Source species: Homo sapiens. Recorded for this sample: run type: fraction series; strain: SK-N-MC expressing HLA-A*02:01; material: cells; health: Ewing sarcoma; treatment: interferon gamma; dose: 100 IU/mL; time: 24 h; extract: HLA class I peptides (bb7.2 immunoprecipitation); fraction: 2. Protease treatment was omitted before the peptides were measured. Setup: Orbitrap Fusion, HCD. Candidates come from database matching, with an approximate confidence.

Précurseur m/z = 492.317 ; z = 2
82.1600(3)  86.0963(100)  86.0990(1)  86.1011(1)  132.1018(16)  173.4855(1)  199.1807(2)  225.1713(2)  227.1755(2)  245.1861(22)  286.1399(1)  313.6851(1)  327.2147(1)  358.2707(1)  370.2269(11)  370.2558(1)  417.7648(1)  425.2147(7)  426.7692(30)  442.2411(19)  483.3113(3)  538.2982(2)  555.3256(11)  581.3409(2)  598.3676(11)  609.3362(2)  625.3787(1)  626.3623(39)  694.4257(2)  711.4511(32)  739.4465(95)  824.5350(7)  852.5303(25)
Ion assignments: 132.10 = y1 +L, 245.19 = y2 +L, 358.27 = y3 +L, 327.21 = b3 +RLG, 442.24 = b4 +D, 555.33 = b5 +L, 626.36 = b6 +A, 313.69 = b6²⁺, 739.45 = b7 +L, 370.23 = b7²⁺, 852.53 = b8 +L, 426.77 = b8²⁺, 227.18 = y2-H2O, 425.21 = b4-NH3, 538.30 = b5-NH3, 609.34 = b6-NH3, 417.76 = b8-H2O²⁺, 598.37 = a6, 711.45 = a7, 824.54 = a8, 483.31 = parent-H2O²⁺, 286.14 = internal LGD, 86.10 = imm(L/I)
Possible peptides:
1. RLGDLALLL (0.99)
Mods: none
Backbone bonds with an ion: 6 of 8
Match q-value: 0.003
Protein match: Fanconi anemia group G protein (FANCG, O15287)
Organism: Homo sapiens
Observed mass: 982.619 Da
Order taken from the database: R1-G3